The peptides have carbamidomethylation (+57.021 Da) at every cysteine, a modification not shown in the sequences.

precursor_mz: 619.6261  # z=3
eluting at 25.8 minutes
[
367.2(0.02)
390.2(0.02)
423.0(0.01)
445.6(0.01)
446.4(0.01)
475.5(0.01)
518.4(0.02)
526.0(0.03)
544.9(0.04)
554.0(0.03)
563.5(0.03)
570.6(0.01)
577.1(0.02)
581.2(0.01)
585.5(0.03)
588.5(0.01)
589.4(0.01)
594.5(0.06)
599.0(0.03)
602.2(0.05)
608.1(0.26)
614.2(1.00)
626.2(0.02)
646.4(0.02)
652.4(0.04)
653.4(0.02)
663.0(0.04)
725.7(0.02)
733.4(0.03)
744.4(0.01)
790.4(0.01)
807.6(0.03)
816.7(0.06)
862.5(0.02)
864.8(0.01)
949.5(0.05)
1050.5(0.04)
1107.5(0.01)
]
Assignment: QPSGYHHTSESQKSQR (0.99)
Modifications: none; Elemental formula: C76H117N27O28; Calculated monoisotopic mass: 1855.8561 Da; Mass error: +0.2 ppm; Cleavages seen: 8 of 15; Source protein: Protein bassoon isoform X1 (BSN, A0ABM5FKL8); Position in protein: 3780-3795; Organism: Pogona vitticeps; Observed mass: 1855.856 Da; Order not fixed by the main ion series: Q1-P2, S3-Y5, S9-E10, S11-Q12, S14-R16
Matched peaks: 816.7 [y14++] | 594.5 [y10++] | 949.5 [y8] | 663.0 [y11++] | 652.4 [b6-H2O] | 1050.5 [y9] | 733.4 [y6] | 526.0 [y9++] | 390.2 [y3] | 518.4 [y4] | 653.4 [b6-H2O 13C]

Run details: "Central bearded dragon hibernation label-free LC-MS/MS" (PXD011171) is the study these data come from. This one is from Pogona vitticeps. The digestion used trypsin. Recorded on Orbitrap Fusion Lumos. The fragment scans are low resolution (about ±0.5 m/z).